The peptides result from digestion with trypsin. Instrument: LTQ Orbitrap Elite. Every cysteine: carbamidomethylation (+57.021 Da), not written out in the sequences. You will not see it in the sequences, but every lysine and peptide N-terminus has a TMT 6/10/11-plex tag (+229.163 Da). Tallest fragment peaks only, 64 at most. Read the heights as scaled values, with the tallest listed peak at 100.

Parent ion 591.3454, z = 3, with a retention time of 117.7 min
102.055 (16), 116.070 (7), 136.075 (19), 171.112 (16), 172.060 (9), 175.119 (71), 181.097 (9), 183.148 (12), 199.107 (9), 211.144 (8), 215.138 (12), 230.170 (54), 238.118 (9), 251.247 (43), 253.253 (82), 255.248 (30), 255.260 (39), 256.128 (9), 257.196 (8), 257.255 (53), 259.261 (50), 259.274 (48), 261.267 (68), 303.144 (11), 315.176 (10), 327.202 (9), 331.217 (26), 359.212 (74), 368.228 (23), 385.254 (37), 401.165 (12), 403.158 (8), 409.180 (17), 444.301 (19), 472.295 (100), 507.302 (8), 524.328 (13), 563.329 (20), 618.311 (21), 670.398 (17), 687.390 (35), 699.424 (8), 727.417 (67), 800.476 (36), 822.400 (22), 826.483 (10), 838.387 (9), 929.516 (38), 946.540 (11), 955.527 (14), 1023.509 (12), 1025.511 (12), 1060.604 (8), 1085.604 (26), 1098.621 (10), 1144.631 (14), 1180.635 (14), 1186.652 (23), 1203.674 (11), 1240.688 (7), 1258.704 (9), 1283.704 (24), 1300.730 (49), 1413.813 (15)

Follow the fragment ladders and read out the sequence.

With m/z 591.3454 and charge 3+, the precursor has a neutral mass of 1771.014 Da.

y ions in order from the C-terminus, measured from water plus a proton (19.018):
y1 175.119: +156.101 = R
y3 385.254: +210.135 = perhaps L/I + P (order unknown)
y? 946.540: +561.286 = a gap that this step does not resolve
y? 1203.674: +257.134 = perhaps A + W, or R + T (order unknown)
y? 1300.730: +97.056 = P
y? 1413.813: +113.083 = L/I
MH+ - last y ion: 358.21 = E with the terminal +229.16

The b series goes from the N-terminus, and its starting value is a proton (1.007):
b1 359.212: +358.205 = E with the terminal +229.16
b2 472.295: +113.083 = L/I
b4 670.398: +198.103 = perhaps P + T (order unknown)
b5 727.417: +57.019 = G
b6 826.483: +99.066 = V
b7 955.527: +129.044 = E

Between the cleavages of b 670.398 and y 1203.674, by the precursor mass: 101.04 = T
Between the cleavages of b 955.527 and y 385.254, by the precursor mass: 432.25 = a gap that this step does not resolve

Sequence with mass gaps: ELPTGVE(432.25 Da)(210.135 Da)R. Any L could be I.

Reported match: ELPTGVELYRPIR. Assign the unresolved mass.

The gap of 432.25 is LYR, calculated 432.249.
The gap of 210.135 is PI, calculated 210.137.
Calculated mass 1771.020 Da; observed 1771.014 Da.

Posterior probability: 0.99
Interpreted peaks: 175.119 y1, 385.254 y3, 946.540 y7, 1203.674 y10, 1300.730 y11, 1413.813 y12, 359.212 b1, 472.295 b2, 670.398 b4, 727.417 b5, 826.483 b6, 955.527 b7, 368.228 y3-NH3, 524.328 y4-NH3, 687.390 y5-NH3, 800.476 y6-NH3, 929.516 y7-NH3, 1085.604 y9-NH3, 1186.652 y10-NH3, 1283.704 y11-NH3, 331.217 a1, 444.301 a2, 699.424 a5, 171.112 int. PT-CO, 181.097 int. PT-H2O, 183.148 int. LP-CO, 199.107 int. PT, 211.144 int. LP, 238.118 int. PTG-H2O, 256.128 int. PTG, 102.055 imm(E), 136.075 imm(Y), 230.170 cleaved tag